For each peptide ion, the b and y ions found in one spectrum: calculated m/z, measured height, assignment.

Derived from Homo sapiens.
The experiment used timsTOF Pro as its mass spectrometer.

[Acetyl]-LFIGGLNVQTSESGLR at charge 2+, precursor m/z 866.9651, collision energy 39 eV
- 303.170; 77 "b2"
- 345.224; 20 "y3"
- 416.254; 19 "b3"
- 432.257; 23 "y4"
- 473.276; 22 "b4"
- 530.297; 100 "b5"
- 561.299; 18 "y5"
- 643.381; 37 "b6"
- 648.331; 71 "y6"
- 749.379; 41 "y7"
- 757.424; 44 "b7"
- 856.493; 34 "b8"
- 877.437; 49 "y8"
- 976.506; 16 "y9"
- 984.551; 19 "b9"
- 1085.599; 15 "b10"
- 1090.549; 14 "y10"
- 1203.633; 4 "y11"
- 1260.654; 41 "y12"
- 1301.674; 5 "b12"
- 1317.676; 40 "y13"
- 1430.760; 4 "y14"

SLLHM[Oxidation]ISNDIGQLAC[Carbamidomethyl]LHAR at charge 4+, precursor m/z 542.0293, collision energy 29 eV
- 383.215; 81 "y3"
- 451.266; 100 "b4"
- 599.300; 61 "b11^2"
- 627.325; 24 "y11^2"
- 656.330; 72 "y5"
- 711.386; 52 "b6"
- 727.367; 56 "y6"
- 840.451; 74 "y7"
- 968.509; 64 "y8"
- 1025.531; 46 "y9"
- 1027.488; 55 "b9"

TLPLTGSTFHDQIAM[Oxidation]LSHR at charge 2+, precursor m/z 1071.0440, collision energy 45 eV
- 215.139; 100 "b2"
- 512.294; 74 "y4"
- 526.324; 63 "b5"
- 659.329; 90 "y5"
- 730.366; 99 "y6"
- 771.425; 47 "b8"
- 843.451; 17 "y7"
- 971.509; 47 "y8"

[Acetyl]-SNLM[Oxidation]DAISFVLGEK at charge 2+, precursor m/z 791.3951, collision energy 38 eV
- 244.093; 100 "b2"
- 333.177; 78 "y3"
- 357.177; 56 "b3"
- 446.261; 83 "y4"
- 545.329; 66 "y5"
- 619.239; 78 "b5"
- 690.276; 62 "b6"
- 692.398; 85 "y6"
- 779.430; 46 "y7"
- 803.360; 27 "b7"
- 892.514; 34 "y8"
- 963.551; 51 "y9"
- 1078.578; 66 "y10"
- 1225.613; 69 "y11"
- 1338.697; 31 "y12"

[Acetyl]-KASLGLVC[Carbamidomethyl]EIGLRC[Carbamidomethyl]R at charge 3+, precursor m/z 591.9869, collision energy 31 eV
- 436.239; 24 "b8^2"
- 500.760; 41 "b9^2"
- 581.795; 33 "y9^2"
- 661.356; 26 "y5"
- 774.440; 27 "y6"
- 800.421; 100 "b14^2"
- 802.424; 11 "y14^2"
- 871.471; 60 "b8"
- 903.483; 47 "y7"
- 1000.513; 54 "b9"
- 1063.514; 12 "y8"
- 1113.597; 18 "b10"

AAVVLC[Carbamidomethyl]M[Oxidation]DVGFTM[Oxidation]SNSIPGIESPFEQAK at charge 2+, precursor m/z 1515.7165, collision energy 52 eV
- 341.218; 57 "b4"
- 454.302; 61 "b5"
- 475.251; 39 "y4"
- 614.333; 47 "b6"
- 622.320; 38 "y5"
- 719.372; 29 "y6"
- 761.368; 19 "b7"
- 806.404; 55 "y7"
- 876.395; 49 "b8"
- 935.447; 42 "y8"
- 975.464; 44 "b9"
- 1032.485; 53 "b10"
- 1105.552; 27 "y10"
- 1179.554; 54 "b11"
- 1202.605; 100 "y11"
- 1280.601; 10 "b12"
- 1402.721; 61 "y13"
- 1514.669; 9 "b14"
- 1516.764; 32 "y14"
- 1603.796; 33 "y15"

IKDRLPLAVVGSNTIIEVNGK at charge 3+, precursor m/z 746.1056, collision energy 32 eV
- 242.186; 51 "b2"
- 417.246; 40 "y4"
- 454.290; 81 "b8^2"
- 503.824; 100 "b9^2"
- 546.288; 82 "y5"
- 553.358; 72 "b10^2"
- 581.869; 29 "b11^2"
- 615.838; 52 "y12^2"
- 625.385; 37 "b12^2"
- 626.398; 23 "b5"
- 659.372; 53 "y6"
- 665.372; 60 "y13^2"
- 682.406; 83 "b13^2"
- 732.930; 54 "b14^2"
- 772.456; 38 "y7"
- 789.472; 62 "b15^2"
- 805.959; 60 "y16^2"
- 836.535; 32 "b7"
- 873.504; 39 "y8"
- 907.572; 29 "b8"
- 910.536; 64 "b17^2"
- 1006.641; 28 "b9"
- 1105.709; 81 "b10"
- 1131.600; 22 "y11"
- 1230.669; 16 "y12"

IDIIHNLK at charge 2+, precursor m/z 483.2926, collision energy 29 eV
- 229.118; 42 "b2"
- 342.202; 42 "b3"
- 374.240; 46 "y3"
- 455.286; 48 "b4"
- 511.299; 40 "y4"
- 624.383; 42 "y5"
- 706.388; 37 "b6"
- 737.467; 52 "y6"
- 852.494; 100 "y7"

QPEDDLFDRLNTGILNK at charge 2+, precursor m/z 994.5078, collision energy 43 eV
- 261.156; 100 "y2"
- 374.240; 78 "y3"
- 470.188; 68 "b4"
- 544.345; 78 "y5"
- 585.215; 49 "b5"
- 645.393; 60 "y6"
- 960.395; 32 "b8"
- 1143.648; 35 "y10"
- 1343.623; 88 "b11"
- 1518.828; 50 "y13"